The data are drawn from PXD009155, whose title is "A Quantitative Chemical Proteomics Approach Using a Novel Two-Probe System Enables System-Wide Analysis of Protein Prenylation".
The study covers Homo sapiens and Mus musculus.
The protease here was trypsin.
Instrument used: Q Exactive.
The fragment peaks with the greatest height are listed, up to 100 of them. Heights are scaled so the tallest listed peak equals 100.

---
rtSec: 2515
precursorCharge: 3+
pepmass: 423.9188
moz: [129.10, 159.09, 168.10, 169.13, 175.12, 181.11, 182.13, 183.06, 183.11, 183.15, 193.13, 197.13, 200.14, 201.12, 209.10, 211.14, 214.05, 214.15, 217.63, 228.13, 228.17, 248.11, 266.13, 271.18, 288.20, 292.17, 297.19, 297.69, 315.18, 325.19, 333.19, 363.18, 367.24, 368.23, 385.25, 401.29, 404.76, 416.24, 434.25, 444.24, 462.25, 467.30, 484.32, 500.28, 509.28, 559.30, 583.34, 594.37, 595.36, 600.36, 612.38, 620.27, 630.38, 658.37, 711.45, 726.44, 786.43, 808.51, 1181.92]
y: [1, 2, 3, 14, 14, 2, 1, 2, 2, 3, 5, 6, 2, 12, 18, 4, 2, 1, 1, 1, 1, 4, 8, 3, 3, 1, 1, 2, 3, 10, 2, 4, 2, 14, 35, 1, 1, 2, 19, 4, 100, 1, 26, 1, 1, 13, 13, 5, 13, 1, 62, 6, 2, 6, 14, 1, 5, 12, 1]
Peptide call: HAGPVPVQVPVR[+14.0157] (0.70)
Observed mass: 1268.735 Da
Annotation:
- b5, 462.25
- y5, 612.38
- y3, 385.25
- y4, 484.32
- a5, 434.25
- b2, 209.10
- PV-CO internal, 169.13
- y3-NH3, 368.23
- y6, 711.45
- b6, 559.30
- y5-NH3, 595.36
- y7, 808.51
- PVQ internal, 325.19
- b3, 266.13
- b7, 658.37
- PV internal, 197.13
- b8, 786.43
- y3 2+, 193.13
- b5-H2O, 444.24
- b4, 363.18
- b3-H2O, 248.11
- y2, 288.20
- y2-NH3, 271.18
- a2, 181.11
- VQ-CO internal, 200.14
- a7, 630.38
- y3-H2O, 367.24
- y7 2+, 404.76
- VQ internal, 228.13
- y4-NH3, 467.30